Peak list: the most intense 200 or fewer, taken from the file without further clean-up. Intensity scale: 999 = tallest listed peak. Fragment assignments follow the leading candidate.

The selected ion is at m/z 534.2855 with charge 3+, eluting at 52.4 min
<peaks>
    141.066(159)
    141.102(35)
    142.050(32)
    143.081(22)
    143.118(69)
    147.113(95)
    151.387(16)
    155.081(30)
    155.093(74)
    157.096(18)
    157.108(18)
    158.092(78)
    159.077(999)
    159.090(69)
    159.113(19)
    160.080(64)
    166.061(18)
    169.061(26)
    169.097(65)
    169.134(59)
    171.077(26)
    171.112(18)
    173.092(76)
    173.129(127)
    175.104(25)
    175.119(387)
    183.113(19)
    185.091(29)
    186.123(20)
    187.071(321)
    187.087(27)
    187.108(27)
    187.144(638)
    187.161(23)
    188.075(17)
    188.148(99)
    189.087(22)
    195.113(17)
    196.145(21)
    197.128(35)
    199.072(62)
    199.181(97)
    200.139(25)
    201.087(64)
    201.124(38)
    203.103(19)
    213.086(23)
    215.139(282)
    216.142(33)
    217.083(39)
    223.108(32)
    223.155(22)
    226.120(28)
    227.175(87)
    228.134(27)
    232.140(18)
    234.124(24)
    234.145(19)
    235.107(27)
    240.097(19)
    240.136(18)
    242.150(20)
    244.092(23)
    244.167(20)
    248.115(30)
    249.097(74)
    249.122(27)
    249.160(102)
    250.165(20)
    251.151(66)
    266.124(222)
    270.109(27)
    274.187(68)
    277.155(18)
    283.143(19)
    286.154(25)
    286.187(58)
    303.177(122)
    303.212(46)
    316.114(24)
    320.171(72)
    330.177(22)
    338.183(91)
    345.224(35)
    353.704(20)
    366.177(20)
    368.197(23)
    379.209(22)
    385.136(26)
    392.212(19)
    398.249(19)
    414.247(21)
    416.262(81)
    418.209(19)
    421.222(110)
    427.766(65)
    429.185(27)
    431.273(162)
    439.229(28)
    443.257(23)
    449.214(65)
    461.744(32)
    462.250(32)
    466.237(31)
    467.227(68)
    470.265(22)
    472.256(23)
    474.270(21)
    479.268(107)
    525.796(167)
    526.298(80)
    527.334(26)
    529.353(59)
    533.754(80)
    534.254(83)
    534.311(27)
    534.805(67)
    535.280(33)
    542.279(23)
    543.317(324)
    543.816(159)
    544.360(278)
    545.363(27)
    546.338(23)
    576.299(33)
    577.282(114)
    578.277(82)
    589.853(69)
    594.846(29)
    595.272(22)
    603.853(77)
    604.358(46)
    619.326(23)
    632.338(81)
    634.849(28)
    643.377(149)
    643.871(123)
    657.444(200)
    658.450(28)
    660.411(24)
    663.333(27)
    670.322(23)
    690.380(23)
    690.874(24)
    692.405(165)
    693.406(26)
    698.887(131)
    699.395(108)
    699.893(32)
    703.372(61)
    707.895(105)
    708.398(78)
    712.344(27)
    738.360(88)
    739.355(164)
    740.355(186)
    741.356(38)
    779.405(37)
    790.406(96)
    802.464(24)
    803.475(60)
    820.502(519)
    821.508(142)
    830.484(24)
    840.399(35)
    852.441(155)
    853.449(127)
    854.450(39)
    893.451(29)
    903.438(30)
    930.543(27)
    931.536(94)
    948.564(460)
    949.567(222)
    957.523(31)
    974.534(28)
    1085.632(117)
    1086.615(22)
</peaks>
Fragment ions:
147.113: y(1)
303.212: y(2)
431.273: y(3)
544.360: y(4)
657.444: y(5)
820.502: y(6)
948.564: y(7)
1085.632: y(8)
543.317: y(8)(2+)
643.377: y(10)(2+)
707.895: y(11)(2+)
187.071: b(2)
316.114: b(3)
286.187: y(2)-17
414.247: y(3)-17
527.334: y(4)-17
803.475: y(6)-17
931.536: y(7)-17
634.849: y(10)-17(2+)
698.887: y(11)-18(2+)
169.061: b(2)-18
385.136: b(4)-18
577.282: b(10)-17(2+)
159.077: a(2)
173.092: int AE-28
173.129: int SI-28
183.113: int SI-18
189.087: int ES-28
199.072: int ES-18
199.181: int LL-28
201.087: int AE
201.124: int SI
217.083: int ES
223.155: int IH-28
227.175: int LL
242.150: int LQ
249.160: int YL-28
251.151: int IH
266.124: int HQ
277.155: int YL
320.171: int SIH-18
338.183: int SIH
379.209: int IHQ
398.249: int LQR
467.227: int ESIH
160.080: a(2) isotope
250.165: int YL-28 isotope
543.816: y(8)(2+) isotope
545.363: y(4) isotope
658.450: y(5) isotope
699.395: y(11)-18(2+) isotope
699.893: y(11)-18(2+) 2nd isotope
708.398: y(11)(2+) isotope
821.508: y(6) isotope
949.567: y(7) isotope
Best hit: DAESIHQYLLQRK
Conf.: confident, 99%
Calculated mass: 1599.8369 Da
Share of listed intensity explained: 49%
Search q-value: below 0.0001
From protein: Aminopeptidase (NPEPPS, A0A5F5PJE0)
Position in protein: 943-955
Organism: Equus caballus
Apparently also in the isolation window: LRSDRLLPPASHSASAELGR/4 at m/z 534.04, with y(1) 175.119, y(2) 232.140, y(3) 345.224, b(4) 472.256, y(4) 474.270, y(6) 632.338, y(7) 703.372, y(8) 790.406

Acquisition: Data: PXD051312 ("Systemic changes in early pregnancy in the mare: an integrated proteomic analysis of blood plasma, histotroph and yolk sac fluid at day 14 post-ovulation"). Material from Equus caballus was analysed. Digestion: trypsin. MS2 fragmentation method: HCD.